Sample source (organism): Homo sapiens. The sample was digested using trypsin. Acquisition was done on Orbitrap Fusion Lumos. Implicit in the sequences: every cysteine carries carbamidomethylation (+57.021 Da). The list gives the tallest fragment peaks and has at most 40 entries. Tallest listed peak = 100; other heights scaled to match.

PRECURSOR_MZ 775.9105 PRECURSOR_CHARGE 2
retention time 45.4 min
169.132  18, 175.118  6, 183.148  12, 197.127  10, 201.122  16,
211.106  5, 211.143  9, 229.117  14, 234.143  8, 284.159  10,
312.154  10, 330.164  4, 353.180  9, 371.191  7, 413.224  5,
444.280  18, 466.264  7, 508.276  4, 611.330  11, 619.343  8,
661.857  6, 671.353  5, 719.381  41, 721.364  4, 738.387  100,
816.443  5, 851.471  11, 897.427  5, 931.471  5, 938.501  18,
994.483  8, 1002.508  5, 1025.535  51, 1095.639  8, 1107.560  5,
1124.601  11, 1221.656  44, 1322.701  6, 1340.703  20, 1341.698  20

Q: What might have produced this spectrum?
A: EVTPVSSIPVETHR (0.99)

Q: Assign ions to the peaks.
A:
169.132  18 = internal PV-CO, 175.118  6 = y(1), 183.148  12 = ?, 197.127  10 = internal PV, 201.122  16 = a(2),
211.106  5 = b(2)-H2O, 211.143  9 = ?, 229.117  14 = b(2), 234.143  8 = ?, 284.159  10 = internal PVS,
312.154  10 = b(3)-H2O, 330.164  4 = b(3), 353.180  9 = ?, 371.191  7 = internal PVSS, 413.224  5 = y(3),
444.280  18 = ?, 466.264  7 = ?, 508.276  4 = b(5)-H2O, 611.330  11 = y(11)^2+, 619.343  8 = ?,
661.857  6 = y(12)^2+, 671.353  5 = ?, 719.381  41 = ?, 721.364  4 = y(6)-NH3, 738.387  100 = y(6),
816.443  5 = ?, 851.471  11 = y(7), 897.427  5 = ?, 931.471  5 = ?, 938.501  18 = y(8),
994.483  8 = ?, 1002.508  5 = ?, 1025.535  51 = y(9), 1095.639  8 = ?, 1107.560  5 = ?,
1124.601  11 = y(10), 1221.656  44 = y(11), 1322.701  6 = y(12), 1340.703  20 = ?, 1341.698  20 = ?
Further peaks fit a co-eluting peptide: IPPLQADKEDPISK [z=2] - 211.143 b(2), 234.143 y(2), 444.280 y(4), 816.443 y(7), 931.471 y(8), 1002.508 y(9), 1107.560 b(10), 1340.703 y(12)